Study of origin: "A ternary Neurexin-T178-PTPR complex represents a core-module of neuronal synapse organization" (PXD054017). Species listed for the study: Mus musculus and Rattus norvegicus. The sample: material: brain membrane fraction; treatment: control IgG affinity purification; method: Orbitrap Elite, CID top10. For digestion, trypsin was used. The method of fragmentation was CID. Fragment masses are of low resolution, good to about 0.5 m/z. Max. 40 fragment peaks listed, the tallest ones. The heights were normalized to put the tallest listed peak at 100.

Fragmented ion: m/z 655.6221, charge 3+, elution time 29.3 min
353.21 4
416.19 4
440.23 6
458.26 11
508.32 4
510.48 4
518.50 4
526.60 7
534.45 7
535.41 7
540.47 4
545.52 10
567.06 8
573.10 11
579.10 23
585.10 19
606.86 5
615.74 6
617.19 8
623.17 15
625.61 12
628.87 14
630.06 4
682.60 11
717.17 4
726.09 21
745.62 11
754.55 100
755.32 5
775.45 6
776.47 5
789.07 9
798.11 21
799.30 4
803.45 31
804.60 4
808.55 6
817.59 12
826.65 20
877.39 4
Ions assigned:
353.21 b4-H2O
440.23 b5-H2O
458.26 b5
508.32 y4-NH3
585.10 y16+++ or b7-NH3
682.60 y11++
726.09 y12++
754.55 y13++
789.07 y14-H2O++
798.11 y14++
817.59 y15-H2O++ or b9
826.65 y15++
Peptide: (-17.03)-QTTGSGSSQELDHEQYSK - 0.90
PTMs: cyclisation to pyroglutamate on the N-terminus; Formula: C80H121N23O35; Bonds covered: 5 of 17